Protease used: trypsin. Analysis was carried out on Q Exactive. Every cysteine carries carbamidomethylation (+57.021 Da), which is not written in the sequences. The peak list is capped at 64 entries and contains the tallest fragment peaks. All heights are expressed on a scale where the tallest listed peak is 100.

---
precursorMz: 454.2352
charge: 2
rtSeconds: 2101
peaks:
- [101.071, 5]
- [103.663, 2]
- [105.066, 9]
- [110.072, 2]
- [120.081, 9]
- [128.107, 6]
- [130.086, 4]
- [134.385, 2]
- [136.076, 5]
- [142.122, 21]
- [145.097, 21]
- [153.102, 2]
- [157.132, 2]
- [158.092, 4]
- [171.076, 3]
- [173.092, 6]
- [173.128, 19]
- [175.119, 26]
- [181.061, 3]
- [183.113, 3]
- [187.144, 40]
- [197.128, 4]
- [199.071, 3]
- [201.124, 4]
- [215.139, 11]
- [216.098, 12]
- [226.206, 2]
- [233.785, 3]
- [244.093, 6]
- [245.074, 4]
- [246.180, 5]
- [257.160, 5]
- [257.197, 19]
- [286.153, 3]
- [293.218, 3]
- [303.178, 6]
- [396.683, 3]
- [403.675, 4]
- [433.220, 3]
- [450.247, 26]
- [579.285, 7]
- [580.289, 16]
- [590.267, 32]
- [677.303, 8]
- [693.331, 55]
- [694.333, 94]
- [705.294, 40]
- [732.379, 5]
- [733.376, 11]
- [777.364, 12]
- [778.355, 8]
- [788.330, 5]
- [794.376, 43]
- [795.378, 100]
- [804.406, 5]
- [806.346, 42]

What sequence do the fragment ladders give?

Precursor m/z 454.2352, charge 2+, neutral mass 906.456 Da.

Stepping through the y ions from the C-terminus, beginning from water plus a proton (19.018):
y1 175.119: +156.101 = R
y2 303.178: +128.059 = Q
y3 450.247: +147.069 = F
y4 579.285: +129.038 = E
y5 693.331: +114.046 = N
y6 794.376: +101.045 = T
The last y ion falls 113.09 short of MH+, which corresponds to L/I

The peptide matched here is ITNEFQR; its mass is calculated as 906.456 Da. These steps cannot tell L from I.

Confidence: 99%
Assigned peaks:
693.33 y5
794.38 y6
187.14 a2
175.12 y1
450.25 y3
777.36 y6-NH3
215.14 b2
120.08 Imm-F
579.29 y4
303.18 y2
101.07 Imm-Q
158.09 y1-NH3
197.13 b2-H2O
433.22 y3-NH3
286.15 y2-NH3